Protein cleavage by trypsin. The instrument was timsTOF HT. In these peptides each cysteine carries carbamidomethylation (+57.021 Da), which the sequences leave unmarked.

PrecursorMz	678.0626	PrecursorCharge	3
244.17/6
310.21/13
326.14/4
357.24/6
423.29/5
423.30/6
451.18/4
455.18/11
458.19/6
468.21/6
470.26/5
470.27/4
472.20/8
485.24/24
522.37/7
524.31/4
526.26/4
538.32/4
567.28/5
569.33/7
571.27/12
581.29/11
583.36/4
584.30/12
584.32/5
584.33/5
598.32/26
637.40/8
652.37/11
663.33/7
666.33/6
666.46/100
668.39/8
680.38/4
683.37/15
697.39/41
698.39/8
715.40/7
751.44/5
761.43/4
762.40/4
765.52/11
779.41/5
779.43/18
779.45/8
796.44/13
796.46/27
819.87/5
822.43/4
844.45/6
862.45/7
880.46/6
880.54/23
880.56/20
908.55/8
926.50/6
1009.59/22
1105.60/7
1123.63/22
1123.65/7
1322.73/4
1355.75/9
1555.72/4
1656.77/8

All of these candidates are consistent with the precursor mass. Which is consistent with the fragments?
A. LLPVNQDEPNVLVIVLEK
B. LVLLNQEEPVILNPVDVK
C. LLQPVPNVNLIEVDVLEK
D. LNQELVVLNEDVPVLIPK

Candidate D, LNQELVVLNEDVPVLIPK.

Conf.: almost certain, 99%
Peak annotations:
ion	m/z
y2+	244.17
internal-PVL	310.21
y3+	357.24
internal-PVLI	423.29
internal-NEDV	458.19
b4-NH3+	468.21
internal-LNED	472.20
b4+	485.24
b5-NH3+	581.29
b5+	598.32
y6+	666.46
y12++	668.39
b6+	697.39
y7+	765.52
b7-NH3+	779.43
b7+	796.46
y8+	880.54
y9+	1009.59
y10-H2O+	1105.60
y10+	1123.63